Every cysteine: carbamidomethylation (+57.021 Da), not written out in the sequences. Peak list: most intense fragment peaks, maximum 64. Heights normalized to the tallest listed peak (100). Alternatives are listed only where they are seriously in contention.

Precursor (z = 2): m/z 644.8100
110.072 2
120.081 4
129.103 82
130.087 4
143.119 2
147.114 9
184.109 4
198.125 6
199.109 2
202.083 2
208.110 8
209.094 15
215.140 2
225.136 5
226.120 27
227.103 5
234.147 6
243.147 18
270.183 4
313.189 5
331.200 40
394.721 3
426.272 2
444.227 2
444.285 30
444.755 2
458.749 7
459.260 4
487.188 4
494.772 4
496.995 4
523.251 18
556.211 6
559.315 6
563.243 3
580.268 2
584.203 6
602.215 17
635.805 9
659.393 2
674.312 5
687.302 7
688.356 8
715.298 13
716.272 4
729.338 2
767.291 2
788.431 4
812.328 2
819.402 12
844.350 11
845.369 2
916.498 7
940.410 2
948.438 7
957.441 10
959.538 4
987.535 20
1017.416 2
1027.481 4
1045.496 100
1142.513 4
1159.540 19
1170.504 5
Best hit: KNPEMEDLPSK via the M+1 peak
Estimated confidence: 90%
Elemental formula: C54H90N14O20S
Theoretical neutral mass: 1286.6177 Da
Organism: Homo sapiens
Observed mass: 1287.605 Da (M+1 peak)
Residues whose order the peaks leave open: none
Matched peaks:
147.114: y(1)
234.147: y(2)
331.200: y(3)
444.285: y(4)
559.315: y(5)
688.356: y(6)
819.402: y(7)
948.438: y(8)
1045.496: y(9)
523.251: y(9)^2
1159.540: y(10)
580.268: y(10)^2
243.147: b(2)
844.350: b(7)
957.441: b(8)
129.103: y(1)-H2O
130.087: y(1)-NH3
313.189: y(3)-H2O
426.272: y(4)-H2O
1027.481: y(9)-H2O
1142.513: y(10)-NH3
225.136: b(2)-H2O
226.120: b(2)-NH3
940.410: b(8)-NH3
635.805: prec-NH3^2
199.109: int. PE-CO
209.094: int. PE-H2O
227.103: int. PE
487.188: int. PEME
602.215: int. PEMED
715.298: int. PEMEDL

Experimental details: This sample is of Homo sapiens origin. Protease: trypsin. Fragmentation = HCD.